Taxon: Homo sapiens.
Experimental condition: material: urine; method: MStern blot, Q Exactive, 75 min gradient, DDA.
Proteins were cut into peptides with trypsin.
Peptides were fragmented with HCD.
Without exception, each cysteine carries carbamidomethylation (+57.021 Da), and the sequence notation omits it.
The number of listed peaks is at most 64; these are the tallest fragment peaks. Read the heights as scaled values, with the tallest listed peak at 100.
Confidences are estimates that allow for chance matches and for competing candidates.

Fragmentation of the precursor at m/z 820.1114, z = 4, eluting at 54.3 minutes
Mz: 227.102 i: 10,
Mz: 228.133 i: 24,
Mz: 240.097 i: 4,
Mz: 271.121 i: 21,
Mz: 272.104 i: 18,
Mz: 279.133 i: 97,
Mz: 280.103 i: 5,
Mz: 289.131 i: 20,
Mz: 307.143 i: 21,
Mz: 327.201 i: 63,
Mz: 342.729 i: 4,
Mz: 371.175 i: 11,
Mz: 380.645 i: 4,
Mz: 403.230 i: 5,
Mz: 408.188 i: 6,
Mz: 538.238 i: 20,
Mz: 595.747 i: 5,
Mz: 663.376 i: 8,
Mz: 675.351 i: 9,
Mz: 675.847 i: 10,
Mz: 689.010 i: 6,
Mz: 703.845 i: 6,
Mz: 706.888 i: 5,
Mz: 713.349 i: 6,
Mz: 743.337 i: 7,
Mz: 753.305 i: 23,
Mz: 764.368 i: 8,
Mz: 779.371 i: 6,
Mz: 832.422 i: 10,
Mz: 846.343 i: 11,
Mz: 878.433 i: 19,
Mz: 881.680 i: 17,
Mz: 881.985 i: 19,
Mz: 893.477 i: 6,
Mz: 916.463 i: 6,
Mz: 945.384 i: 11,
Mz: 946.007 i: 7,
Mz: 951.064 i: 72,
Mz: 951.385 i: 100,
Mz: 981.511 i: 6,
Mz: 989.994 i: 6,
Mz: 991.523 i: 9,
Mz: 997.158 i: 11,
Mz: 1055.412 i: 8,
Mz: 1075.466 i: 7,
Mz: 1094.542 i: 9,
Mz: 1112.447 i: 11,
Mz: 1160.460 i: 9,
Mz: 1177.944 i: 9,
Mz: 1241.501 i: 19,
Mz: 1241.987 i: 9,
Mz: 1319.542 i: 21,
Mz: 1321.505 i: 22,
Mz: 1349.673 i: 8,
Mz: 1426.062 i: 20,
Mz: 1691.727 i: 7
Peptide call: VLNVPLCKEDCEQWWEDCRTSYTCK as its M+1 isotope (moderate); VLNVPLCKEDCEQ[Deamidated]WWEDCRTSYTCK (very weak)
Neutral mass: 3276.416 Da (M+1 peak)
Peak labels (best match): 307.143 y2; 408.188 y3; 1075.466 y8; 538.238 y8++; 595.747 y9++; 1319.542 y10; 753.305 y11++; 1691.727 y12; 846.343 y12++; 1112.447 y16++; 1426.062 y21++; 951.064 y21+++; 327.201 b3; 289.131 y2-H2O; 371.175 internal-PLC; 743.337 internal-PLCKED